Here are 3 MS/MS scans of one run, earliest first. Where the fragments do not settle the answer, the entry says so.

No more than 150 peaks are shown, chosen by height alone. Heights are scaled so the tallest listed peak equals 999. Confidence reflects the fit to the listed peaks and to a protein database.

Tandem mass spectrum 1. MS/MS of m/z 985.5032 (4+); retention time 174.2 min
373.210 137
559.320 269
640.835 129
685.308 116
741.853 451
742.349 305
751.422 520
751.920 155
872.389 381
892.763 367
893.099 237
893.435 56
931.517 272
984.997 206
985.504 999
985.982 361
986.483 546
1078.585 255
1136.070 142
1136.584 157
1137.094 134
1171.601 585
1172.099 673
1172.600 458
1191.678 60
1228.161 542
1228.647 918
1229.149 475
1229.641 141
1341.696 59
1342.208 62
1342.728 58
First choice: unassigned

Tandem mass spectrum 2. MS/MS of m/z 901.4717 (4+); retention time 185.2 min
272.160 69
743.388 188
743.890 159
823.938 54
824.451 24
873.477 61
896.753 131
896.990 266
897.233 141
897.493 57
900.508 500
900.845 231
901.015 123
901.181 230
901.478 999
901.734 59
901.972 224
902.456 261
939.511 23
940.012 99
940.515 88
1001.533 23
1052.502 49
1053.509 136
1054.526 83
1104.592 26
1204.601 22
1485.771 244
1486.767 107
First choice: TAVIKDGELHVQAGGGIVADSVPALEWEETINKR
Reliability: low
Annotated peaks: 272.160 b3, 743.388 y12 2+, 743.890 y12 2+ isotope, 823.938 b17 2+, 873.477 b18 2+, 897.233 p-NH3 4+, 901.478 p 4+, 901.734 p 4+ isotope, 1204.601 y9, 1485.771 y12, 1486.767 y12 isotope

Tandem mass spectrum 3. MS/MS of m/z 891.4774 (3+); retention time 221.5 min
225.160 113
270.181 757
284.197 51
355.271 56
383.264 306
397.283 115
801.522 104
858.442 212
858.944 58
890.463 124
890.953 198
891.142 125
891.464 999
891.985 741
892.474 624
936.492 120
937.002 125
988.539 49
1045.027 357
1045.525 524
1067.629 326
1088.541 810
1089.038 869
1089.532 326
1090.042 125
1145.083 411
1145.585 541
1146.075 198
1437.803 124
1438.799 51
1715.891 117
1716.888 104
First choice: unidentified
Seems to contain ions of: VAVILSGC[+57.0215]GVYDGAEIHESVITLLR/3 at m/z 891.14, with 270.181 b3, 383.264 b4, 801.522 y7, 1437.803 y13, 1715.891 y15

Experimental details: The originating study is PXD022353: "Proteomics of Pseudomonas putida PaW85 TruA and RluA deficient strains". Organism of origin: Pseudomonas putida KT2440. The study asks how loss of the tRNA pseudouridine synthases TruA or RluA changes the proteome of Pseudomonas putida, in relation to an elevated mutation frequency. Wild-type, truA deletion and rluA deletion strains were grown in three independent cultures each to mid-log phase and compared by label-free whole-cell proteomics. Sample details: strain: PaW85 (KT2440 isogenic); material: whole cells; genotype: truA deletion; medium: M9 glucose + casamino acids; time: mid-log phase. Protease for the digest: trypsin. The peptides were measured on LTQ Orbitrap XL.